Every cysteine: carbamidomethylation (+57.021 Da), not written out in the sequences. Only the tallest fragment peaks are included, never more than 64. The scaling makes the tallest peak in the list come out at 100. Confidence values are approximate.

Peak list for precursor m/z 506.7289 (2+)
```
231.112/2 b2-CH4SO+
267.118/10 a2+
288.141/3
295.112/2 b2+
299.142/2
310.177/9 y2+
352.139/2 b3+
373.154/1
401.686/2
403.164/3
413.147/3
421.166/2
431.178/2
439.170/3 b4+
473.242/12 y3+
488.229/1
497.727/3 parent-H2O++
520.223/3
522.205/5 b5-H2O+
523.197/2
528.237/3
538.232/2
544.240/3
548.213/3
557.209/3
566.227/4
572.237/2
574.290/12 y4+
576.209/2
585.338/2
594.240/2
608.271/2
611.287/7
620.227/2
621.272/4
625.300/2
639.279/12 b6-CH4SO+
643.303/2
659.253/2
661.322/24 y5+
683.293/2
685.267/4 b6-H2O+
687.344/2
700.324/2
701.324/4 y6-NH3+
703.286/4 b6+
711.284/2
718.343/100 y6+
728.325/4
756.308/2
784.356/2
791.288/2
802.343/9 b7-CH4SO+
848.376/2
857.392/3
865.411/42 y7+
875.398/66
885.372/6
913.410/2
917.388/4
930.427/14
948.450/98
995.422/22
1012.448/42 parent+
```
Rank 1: M(+15.99)FGSTYYK, confident, 99%
PTMs: oxidation on M1 | Mass error: +6.0 ppm | Intensity explained: 50% | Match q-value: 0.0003 | Residues whose order the peaks leave open: Y7-K8

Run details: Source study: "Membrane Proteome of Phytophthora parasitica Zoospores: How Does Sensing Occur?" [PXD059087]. Origin (species): Phytophthora nicotianae. Sample conditions: material: zoospore flagella membrane fraction; time: zoospore stage; medium: V8 liquid medium, then 2% water agar for 7 days, zoospores released in water; extract: membrane-enriched (Mem-PER), SDS-PAGE gel band in-gel tryptic digest. The enzyme used for digestion was trypsin. Spectrometer: timsTOF Pro.